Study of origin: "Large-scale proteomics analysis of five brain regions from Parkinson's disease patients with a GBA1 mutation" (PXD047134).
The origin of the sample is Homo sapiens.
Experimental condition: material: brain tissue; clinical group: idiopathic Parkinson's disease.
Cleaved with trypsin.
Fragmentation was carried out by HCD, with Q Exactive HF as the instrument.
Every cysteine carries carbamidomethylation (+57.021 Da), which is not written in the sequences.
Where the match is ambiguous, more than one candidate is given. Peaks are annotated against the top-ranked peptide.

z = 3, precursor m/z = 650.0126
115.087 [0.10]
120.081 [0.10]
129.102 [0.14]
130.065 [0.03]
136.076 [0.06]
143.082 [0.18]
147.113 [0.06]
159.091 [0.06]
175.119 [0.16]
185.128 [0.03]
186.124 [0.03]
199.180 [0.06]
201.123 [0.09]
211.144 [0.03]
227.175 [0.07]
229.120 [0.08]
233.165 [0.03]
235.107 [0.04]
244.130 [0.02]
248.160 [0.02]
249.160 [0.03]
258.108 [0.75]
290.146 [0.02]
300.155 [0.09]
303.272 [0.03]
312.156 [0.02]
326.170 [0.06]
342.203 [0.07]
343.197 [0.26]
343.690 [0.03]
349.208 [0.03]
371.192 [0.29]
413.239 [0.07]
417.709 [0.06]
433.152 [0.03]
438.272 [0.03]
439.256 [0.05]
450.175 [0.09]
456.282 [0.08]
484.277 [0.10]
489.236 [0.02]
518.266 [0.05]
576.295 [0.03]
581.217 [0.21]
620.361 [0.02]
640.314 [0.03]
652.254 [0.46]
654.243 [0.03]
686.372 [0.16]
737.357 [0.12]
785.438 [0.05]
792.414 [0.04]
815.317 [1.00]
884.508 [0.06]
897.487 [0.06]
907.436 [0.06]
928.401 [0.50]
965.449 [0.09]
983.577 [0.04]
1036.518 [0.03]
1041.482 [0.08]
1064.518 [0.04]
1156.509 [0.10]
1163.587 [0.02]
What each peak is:
m/z 147.113: y1
m/z 686.372: y6
m/z 343.690: y6(2+)
m/z 785.438: y7
m/z 884.508: y8
m/z 983.577: y9
m/z 737.357: b7
m/z 417.709: b8(2+)
m/z 965.449: b9
m/z 1064.518: b10
m/z 1163.587: b11
m/z 129.102: y1-H2O
m/z 1036.518: a10
Rank 1: RPEGPAEPMVVVPVDVEK, probability 90%
Molecular formula: C86H142N22O27S; Calculated monoisotopic mass: 1947.0135 Da; Mass error: +1.2 ppm; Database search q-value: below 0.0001; From protein: Protein-tyrosine kinase 2-beta (PTK2B, Q14289); Position in protein: 18-35; Measured neutral mass: 1947.016 Da